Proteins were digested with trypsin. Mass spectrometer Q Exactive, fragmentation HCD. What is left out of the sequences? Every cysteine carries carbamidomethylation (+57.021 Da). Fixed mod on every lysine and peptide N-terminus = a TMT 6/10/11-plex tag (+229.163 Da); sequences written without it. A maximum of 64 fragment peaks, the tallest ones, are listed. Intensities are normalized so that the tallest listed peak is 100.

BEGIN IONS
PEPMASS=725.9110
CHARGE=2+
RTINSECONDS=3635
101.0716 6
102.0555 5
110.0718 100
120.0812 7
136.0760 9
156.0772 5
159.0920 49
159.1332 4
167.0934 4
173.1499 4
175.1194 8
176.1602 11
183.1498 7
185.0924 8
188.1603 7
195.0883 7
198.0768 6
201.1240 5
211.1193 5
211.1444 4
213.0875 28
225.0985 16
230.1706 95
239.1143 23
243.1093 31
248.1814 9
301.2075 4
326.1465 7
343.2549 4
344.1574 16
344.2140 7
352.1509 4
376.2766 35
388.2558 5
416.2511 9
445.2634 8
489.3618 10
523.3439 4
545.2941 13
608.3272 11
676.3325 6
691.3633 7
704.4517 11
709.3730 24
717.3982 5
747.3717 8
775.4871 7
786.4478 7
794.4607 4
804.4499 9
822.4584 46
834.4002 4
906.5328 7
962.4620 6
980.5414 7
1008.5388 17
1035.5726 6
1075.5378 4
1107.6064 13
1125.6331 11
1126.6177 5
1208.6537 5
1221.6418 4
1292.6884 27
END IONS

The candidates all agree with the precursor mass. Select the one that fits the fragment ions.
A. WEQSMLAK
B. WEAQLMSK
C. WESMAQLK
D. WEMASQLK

D, WEMASQLK. Matching the b and y ions to the spectrum gives 6 for A, 6 for B, 9 for C and 13 for D.

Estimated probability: 99%
Interpreted peaks:
- Imm-Q, 101.07
- Imm-E, 102.06
- Imm-W, 159.09
- cleaved tag, 230.17
- y4-NH3++, 344.21
- y1, 376.28
- a1, 388.26
- b1, 416.25
- y2, 489.36
- b2, 545.29
- b3, 676.33
- y4, 704.45
- parent-NH3++, 717.40
- b4, 747.37
- y5, 775.49
- b5, 834.40
- y6, 906.53
- b6, 962.46
- y7, 1035.57
- b7, 1075.54